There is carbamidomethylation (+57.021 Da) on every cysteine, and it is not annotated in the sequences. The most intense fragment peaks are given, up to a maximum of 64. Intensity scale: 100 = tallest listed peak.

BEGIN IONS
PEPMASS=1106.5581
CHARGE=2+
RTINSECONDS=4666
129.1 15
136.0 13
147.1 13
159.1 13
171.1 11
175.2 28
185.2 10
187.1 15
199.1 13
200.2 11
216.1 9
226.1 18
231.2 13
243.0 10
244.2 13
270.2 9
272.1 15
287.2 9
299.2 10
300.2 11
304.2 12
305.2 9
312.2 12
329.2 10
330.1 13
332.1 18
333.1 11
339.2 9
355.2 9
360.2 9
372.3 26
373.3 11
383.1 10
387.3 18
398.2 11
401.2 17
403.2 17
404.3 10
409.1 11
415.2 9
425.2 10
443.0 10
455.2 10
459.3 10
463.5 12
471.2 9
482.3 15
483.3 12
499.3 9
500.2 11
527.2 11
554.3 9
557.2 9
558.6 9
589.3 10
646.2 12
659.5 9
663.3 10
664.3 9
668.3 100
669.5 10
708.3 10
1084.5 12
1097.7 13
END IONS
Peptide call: TEVAVVYDPMRNELFTATR 90%
Modified residues: none
Elemental formula: C97H154N26O31S
Share of listed intensity explained: 32%
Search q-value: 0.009
Measured neutral mass: 2211.102 Da
Stretches of unproven order: T1-E2, V6-D8, P9-M10, R11-E13, L14-T18
Labelled peaks: 175.2 is y1 +R | 708.3 is y6 | 554.3 is y9^2 +RNE | 668.3 is y11^2 +PM | 231.2 is b2 +TE | 330.1 is b3 +V | 401.2 is b4 +A | 500.2 is b5 +V | 329.2 is y3-H2O | 312.2 is b3-H2O | 383.1 is b4-H2O | 482.3 is b5-H2O | 1097.7 is precursor-H2O^2 | 136.0 is imm(Y)

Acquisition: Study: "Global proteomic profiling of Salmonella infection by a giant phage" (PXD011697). The biological source of the sample is Salmonella phage SPN3US. Sample details: material: cells; medium: M9CA medium with glucose. The proteins had been digested by trypsin. MS/MS acquired on Orbitrap Fusion Lumos. Fragment m/z values are accurate only to about 0.5.